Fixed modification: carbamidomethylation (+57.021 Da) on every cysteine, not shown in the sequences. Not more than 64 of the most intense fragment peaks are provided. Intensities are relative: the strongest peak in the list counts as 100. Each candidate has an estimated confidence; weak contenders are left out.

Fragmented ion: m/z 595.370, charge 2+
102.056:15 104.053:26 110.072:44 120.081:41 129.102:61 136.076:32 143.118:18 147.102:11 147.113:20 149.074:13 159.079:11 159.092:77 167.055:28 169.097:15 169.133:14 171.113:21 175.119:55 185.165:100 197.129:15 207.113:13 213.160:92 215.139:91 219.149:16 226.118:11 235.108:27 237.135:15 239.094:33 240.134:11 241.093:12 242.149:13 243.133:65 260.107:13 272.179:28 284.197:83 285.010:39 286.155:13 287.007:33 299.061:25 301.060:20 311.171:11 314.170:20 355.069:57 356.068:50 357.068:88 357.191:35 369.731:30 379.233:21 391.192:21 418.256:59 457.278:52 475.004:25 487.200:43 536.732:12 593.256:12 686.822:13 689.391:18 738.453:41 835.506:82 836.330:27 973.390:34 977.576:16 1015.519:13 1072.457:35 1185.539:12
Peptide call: LVAAPPALPAAAK - 0.99
Formula: C56H96N14O14
Matched intensity: 33%
Cleavages seen: 6 of 12
Source protein: Flagella associated protein 234 (FAP234, U3U3P6)
Protein positions: 747-759
Protein's organism: Chlamydomonas reinhardtii
Measured neutral mass: 1188.725 Da
Order not shown by the fragments: L1-V2, P6-L8, P9-A12
Peak identities:
147.113	y1
457.278	y5
738.453	y8
369.731	y8²⁺
835.506	y9
418.256	y9²⁺
977.576	y11
213.160	b2
284.197	b3
129.102	y1-H2O
185.165	a2
240.134	int(AAP)
242.149	int(VAA)
311.171	int(PAAA)
379.233	int(PPAL)

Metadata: Species of origin: Chlamydomonas reinhardtii. Conditions of this sample: strain: 21gr (CC-1690, mt+); genotype: wild type; material: cilia. Cleaved with trypsin. Acquisition details: instrument Q Exactive HF, fragmentation HCD.